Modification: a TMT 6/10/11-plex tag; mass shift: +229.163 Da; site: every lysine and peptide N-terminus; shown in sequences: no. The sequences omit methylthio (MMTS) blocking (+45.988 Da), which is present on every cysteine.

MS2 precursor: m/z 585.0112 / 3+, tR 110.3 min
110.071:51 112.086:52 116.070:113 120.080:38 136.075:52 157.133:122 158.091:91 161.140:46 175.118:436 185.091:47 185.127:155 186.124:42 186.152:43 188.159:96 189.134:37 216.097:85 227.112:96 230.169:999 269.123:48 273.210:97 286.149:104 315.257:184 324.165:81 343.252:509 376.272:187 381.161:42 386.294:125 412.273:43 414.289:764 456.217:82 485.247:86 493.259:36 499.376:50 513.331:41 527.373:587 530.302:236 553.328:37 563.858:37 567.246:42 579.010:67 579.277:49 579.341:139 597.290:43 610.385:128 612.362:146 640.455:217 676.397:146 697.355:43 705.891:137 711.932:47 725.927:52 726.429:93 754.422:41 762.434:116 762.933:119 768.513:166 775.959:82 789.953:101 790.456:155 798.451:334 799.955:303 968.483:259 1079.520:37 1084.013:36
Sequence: LALIQPSRDQVQR
Conf.: 99%
Precursor mass error: -5.2 ppm
Share of listed intensity explained: 68%
Backbone bonds with an ion: 9 of 12
Measured neutral mass: 1752.012 Da
What each peak is:
| m/z | ion |
|---|---|
| 112.086 | imm(R-NH3) |
| 157.133 | AL-CO internal |
| 158.091 | y1-NH3 |
| 175.118 | y1 |
| 185.091 | PS internal |
| 185.127 | AL internal |
| 230.169 | cleaved tag |
| 286.149 | y2-NH3 |
| 315.257 | a1 |
| 343.252 | b1 |
| 386.294 | a2 |
| 414.289 | b2 |
| 456.217 | PSRD internal |
| 493.259 | y8++ |
| 499.376 | a3 |
| 527.373 | b3 |
| 530.302 | y4 |
| 579.010 | p-H2O+++ |
| 579.341 | p-NH3+++ |
| 612.362 | b9++ |
| 640.455 | b4 |
| 676.397 | b10++ |
| 705.891 | y12++ |
| 725.927 | b11++ |
| 768.513 | b5 |
| 789.953 | b12++ |
| 790.456 | b12++ M+1 |
| 968.483 | y8-NH3 |

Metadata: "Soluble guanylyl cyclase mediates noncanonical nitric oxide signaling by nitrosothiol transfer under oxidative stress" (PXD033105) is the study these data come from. The study's record names Mus musculus and Rattus norvegicus. For digestion, trypsin was used. What were the spectra measured on? Q Exactive HF.